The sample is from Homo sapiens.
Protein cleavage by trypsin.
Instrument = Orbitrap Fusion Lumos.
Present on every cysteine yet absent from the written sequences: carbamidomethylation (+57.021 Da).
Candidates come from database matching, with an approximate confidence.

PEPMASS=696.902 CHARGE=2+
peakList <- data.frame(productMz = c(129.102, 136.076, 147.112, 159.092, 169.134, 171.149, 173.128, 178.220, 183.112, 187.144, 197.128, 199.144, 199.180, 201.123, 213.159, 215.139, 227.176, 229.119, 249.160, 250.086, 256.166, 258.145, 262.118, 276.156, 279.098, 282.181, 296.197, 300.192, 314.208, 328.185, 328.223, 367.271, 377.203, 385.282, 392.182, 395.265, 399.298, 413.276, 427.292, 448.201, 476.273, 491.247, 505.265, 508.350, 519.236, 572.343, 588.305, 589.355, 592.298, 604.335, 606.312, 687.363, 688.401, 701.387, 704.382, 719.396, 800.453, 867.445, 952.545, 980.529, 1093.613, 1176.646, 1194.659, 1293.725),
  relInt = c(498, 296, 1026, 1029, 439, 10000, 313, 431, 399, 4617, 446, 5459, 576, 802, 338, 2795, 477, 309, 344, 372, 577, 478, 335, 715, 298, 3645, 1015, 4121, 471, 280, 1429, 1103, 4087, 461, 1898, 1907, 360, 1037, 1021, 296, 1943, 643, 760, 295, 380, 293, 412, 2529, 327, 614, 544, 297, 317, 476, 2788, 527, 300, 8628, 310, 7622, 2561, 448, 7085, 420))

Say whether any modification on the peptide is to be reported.
No modification to report.

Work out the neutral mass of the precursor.
Multiplying (m/z − 1.00728) by 2 gives a neutral mass of 1391.789 Da.

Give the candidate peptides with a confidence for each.
1. VVTLLYDLVTEK: 0.99

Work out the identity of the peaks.
* 129.102 = y1-H2O
* 136.076 = Imm-Y
* 147.112 = y1
* 171.149 = a2
* 173.128 = int(VT-CO)
* 183.112 = int(VT-H2O)
* 187.144 = int(TL-CO)
* 197.128 = int(TL-H2O)
* 199.144 = b2
* 199.180 = int(LL-CO)
* 201.123 = int(VT)
* 213.159 = int(LV)
* 215.139 = int(TL)
* 227.176 = int(LL)
* 229.119 = int(DL)
* 258.145 = y2-H2O
* 276.156 = y2
* 279.098 = int(YD)
* 282.181 = b3-H2O
* 296.197 = int(VTL-H2O)
* 300.192 = b3
* 314.208 = int(VTL)
* 328.185 = int(DLV)
* 328.223 = int(TLL)
* 377.203 = y3
* 385.282 = a4
* 392.182 = int(LYD)
* 395.265 = b4-H2O
* 413.276 = b4
* 427.292 = int(VTLL)
* 476.273 = y4
* 491.247 = int(YDLV)
* 505.265 = int(LLYD)
* 508.350 = b5-H2O
* 589.355 = y5
* 704.382 = y6
* 867.445 = y7
* 980.529 = y8
* 1093.613 = y9
* 1176.646 = y10-H2O
* 1194.659 = y10
* 1293.725 = y11